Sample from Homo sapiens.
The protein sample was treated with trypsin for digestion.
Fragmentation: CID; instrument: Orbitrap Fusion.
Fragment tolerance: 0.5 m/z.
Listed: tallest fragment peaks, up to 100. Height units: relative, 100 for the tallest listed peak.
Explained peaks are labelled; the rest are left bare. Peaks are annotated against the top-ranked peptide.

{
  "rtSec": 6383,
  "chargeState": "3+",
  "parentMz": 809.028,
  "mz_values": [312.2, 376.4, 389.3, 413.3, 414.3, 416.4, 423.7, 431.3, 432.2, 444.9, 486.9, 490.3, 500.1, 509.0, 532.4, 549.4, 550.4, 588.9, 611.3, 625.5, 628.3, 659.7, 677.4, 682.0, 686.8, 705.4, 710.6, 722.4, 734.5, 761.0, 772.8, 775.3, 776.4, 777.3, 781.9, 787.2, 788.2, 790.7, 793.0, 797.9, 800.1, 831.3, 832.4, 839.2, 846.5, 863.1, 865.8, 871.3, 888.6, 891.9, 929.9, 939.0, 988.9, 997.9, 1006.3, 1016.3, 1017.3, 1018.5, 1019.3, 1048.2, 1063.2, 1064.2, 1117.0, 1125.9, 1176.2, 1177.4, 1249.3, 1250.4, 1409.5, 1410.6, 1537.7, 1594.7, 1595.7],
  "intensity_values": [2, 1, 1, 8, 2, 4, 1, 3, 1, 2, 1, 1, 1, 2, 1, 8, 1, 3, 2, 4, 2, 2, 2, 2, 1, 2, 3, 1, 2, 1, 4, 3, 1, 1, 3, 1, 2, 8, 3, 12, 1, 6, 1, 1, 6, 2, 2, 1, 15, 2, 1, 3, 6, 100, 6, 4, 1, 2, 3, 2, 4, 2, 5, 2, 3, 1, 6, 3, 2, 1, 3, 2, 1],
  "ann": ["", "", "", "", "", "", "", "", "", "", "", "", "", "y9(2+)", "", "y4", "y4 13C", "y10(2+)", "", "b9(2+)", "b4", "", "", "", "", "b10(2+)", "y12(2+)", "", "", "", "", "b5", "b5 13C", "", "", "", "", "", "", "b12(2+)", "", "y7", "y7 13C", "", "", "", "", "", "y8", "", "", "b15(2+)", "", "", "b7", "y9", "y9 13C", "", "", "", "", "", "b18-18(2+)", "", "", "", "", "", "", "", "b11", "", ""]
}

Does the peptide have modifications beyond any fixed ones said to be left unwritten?
Yes (a TMT 6/10/11-plex tag on the N-terminus, carbamidomethylation on C7, carbamidomethylation on C10 and carbamidomethylation on C16).

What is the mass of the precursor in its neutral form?
The expression (m/z − 1.00728) × 3 evaluates to 2424.062 Da.

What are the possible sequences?
(tmt)-ADPDFAC(cam)GWC(cam)QGPGQC(cam)TLR
Confidence: 99%

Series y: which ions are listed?
y4, y7, y8, y9, y10 and y12.

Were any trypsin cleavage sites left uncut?
Missed cleavages: none.

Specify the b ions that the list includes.
b4, b5, b7, b9, b10, b11, b12 and b15.